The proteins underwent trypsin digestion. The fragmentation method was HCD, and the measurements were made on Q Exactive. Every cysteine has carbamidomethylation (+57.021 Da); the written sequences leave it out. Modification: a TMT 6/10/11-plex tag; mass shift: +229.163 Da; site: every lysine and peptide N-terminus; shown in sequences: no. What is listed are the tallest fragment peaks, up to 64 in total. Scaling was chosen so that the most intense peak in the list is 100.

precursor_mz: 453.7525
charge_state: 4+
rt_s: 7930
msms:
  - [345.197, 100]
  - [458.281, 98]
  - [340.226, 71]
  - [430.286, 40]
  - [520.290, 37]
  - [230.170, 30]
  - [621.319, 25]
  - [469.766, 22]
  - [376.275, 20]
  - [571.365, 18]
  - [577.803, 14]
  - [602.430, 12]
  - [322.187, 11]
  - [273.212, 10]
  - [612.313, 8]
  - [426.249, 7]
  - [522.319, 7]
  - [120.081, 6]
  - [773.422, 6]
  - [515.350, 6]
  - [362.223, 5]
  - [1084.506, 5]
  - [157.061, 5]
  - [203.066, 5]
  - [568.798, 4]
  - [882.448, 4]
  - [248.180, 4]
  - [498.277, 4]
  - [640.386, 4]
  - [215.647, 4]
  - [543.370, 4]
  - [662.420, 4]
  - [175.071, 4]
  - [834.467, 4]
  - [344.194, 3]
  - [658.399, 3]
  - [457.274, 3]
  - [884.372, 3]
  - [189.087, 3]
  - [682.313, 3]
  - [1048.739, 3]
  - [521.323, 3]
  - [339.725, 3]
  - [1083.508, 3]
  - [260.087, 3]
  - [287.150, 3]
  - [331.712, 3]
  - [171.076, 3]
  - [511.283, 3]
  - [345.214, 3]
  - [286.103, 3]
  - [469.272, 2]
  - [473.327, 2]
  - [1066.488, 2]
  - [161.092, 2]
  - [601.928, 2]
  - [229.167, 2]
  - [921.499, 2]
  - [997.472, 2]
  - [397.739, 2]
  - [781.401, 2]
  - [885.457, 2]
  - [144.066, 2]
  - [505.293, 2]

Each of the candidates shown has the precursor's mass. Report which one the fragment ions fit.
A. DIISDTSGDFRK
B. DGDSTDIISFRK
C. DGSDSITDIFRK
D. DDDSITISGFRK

A. Ion matches (b and y): 13 for A, 3 for B, 3 for C and 3 for D.

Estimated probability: 99%
Ion assignments: 345.197 (b1), 458.281 (b2), 340.226 (y3++), 430.286 (a2), 520.290 (y7++), 230.170 (tag ion), 621.319 (y9++), 469.766 (y6++), 376.275 (y1), 571.365 (b3), 577.803 (y8++), 612.313 (y9-H2O++), 426.249 (y5++), 120.081 (imm(F)), 773.422 (b5), 515.350 (y2-NH3), 203.066 (int SD), 568.798 (y8-H2O++), 640.386 (b4-H2O), 543.370 (a3), 662.420 (y3-NH3), 175.071 (int SD-CO), 834.467 (y5-NH3), 658.399 (b4), 189.087 (int TS), 260.087 (int SGD), 331.712 (y3-NH3++), 171.076 (int TS-H2O), 511.283 (y7-H2O++), 161.092 (int TS-CO), 921.499 (y6-NH3), 397.739 (y4++)